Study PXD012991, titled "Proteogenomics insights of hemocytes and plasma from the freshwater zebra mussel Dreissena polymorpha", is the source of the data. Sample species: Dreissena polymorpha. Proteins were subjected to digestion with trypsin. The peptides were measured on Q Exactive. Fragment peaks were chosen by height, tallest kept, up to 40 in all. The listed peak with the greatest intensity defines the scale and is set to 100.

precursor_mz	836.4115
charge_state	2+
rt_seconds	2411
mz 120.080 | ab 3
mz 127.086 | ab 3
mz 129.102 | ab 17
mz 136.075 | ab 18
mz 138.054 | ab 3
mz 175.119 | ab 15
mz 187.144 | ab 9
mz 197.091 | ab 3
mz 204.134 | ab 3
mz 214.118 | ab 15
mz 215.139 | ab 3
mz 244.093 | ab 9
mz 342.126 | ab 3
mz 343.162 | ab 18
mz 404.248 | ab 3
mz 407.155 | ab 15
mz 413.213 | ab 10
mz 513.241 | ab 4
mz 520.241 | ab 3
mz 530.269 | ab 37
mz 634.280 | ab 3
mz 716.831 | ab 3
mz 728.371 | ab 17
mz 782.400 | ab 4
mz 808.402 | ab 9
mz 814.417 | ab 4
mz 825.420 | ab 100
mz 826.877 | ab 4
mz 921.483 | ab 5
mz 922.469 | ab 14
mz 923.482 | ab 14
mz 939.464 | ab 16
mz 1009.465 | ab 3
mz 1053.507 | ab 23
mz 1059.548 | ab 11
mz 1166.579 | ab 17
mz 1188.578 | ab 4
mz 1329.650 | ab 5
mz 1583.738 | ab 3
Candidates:
  VNEYLNNPPTPGSNR | confident, 99%
Modified residues: none
Chemical formula: C71H110N22O25
Monoisotopic mass: 1670.8012 Da
Precursor error: +4.3 ppm
Matched intensity: 74%
Cleavages seen: 9 of 14
Residues whose order the peaks leave open: V1-N2, P9-T10, P11-N14
Fragment matches: 825.420 is y8, 530.269 is y5, 1053.507 is y10, 136.075 is immonium Y, 343.162 is b3, 728.371 is y7, 1166.579 is y11, 939.464 is y9, 214.118 is b2, 175.119 is y1, 407.155 is internal NEY, 413.213 is y8²⁺, 244.093 is internal NE, 808.402 is y8-NH3, 1329.650 is y12, 513.241 is y5-NH3, 197.091 is b2-NH3, 520.241 is internal NEYL